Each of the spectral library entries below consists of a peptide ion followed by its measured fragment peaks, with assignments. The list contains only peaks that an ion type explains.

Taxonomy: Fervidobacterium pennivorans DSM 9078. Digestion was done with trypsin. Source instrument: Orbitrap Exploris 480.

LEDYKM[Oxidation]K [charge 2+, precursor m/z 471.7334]
129.1022, 100% <y1-18>
130.0867, 5% <y1-17>
136.0754, 6% <Y immonium>
147.1128, 10% <y1>
215.1391, 48% <a2>
230.1508, 5% <y2-64>
243.1337, 15% <b2>
261.1557, 10% <y4-64^2+>
276.1392, 3% <y2-18>
293.1603, 3% <y4^2+>
294.1482, 16% <y2>
350.6722, 4% <y5^2+>
358.1595, 6% <b3>
406.1862, 9% <y6-18^2+>
415.1885, 5% <y6^2+>
422.2439, 8% <y3>
521.3075, 8% <y4-64>
585.3068, 11% <y4>
636.3340, 22% <y5-64>
700.3347, 23% <y5>
765.3773, 20% <y6-64>
811.3761, 4% <y6-18>
829.3735, 18% <y6>
Estimated probability: 99%

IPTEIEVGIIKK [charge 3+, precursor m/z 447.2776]
129.1021, 100% <y1-18>
130.0862, 16% <y1-17>
147.1126, 36% <y1>
183.1489, 54% <a2>
211.1438, 15% <b2>
275.2081, 28% <y2>
279.7016, 13% <y5^2+>
310.1391, 14% <int PTE-18>
328.1497, 28% <int PTE>
388.2939, 16% <y3>
409.5821, 11% <y11^3+>
413.2391, 11% <a4>
441.2335, 35% <b4>
554.3185, 12% <b5>
558.3976, 55% <y5>
565.3433, 8% <y10^2+>
570.2734, 26% <int PTEIE>
613.8710, 18% <y11^2+>
657.4646, 21% <y6>
786.5107, 16% <y7>
899.5879, 17% <y8>
1028.6353, 15% <y9>
1129.6838, 16% <y10>
Estimated probability: 99%

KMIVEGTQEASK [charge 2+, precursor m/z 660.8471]
129.1027, 100% <y1-18>
130.0869, 5% <y1-17>
147.1133, 11% <y1>
217.1182, 49% <y2-17>
234.1455, 13% <y2>
243.1169, 6% <b2-17>
260.1438, 11% <b2>
305.1848, 9% <y3>
342.2026, 6% <int IVE>
355.2161, 8% <b3-18>
356.2058, 4% <b3-17>
373.2280, 11% <b3>
434.2251, 5% <y4>
472.2970, 6% <b4>
562.2827, 5% <y5>
652.3360, 5% <prec-17^2+>
720.3552, 23% <y7>
831.3947, 6% <y8-18>
849.3970, 34% <y8>
948.4676, 43% <y9>
1061.5504, 39% <y10>
1087.5507, 4% <b10>
1174.5786, 4% <b11>
1192.5928, 21% <y11>
Estimated probability: 99%

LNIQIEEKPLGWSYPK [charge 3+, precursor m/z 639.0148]
129.1021, 100% <y1-18>
130.0865, 11% <y1-17>
136.0756, 29% <Y immonium>
147.1126, 23% <y1>
200.1391, 16% <a2>
211.1073, 10% <b2-17>
228.1342, 55% <b2>
244.1658, 31% <y2>
341.2209, 10% <b3>
356.1935, 10% <int NIQ>
407.2297, 8% <y3>
723.8819, 10% <y12^2+>
737.3633, 10% <y6>
779.4062, 15% <y13-17^2+>
844.4584, 9% <y14^2+>
947.4974, 39% <y8>
1204.6331, 9% <y10>
Estimated probability: 99%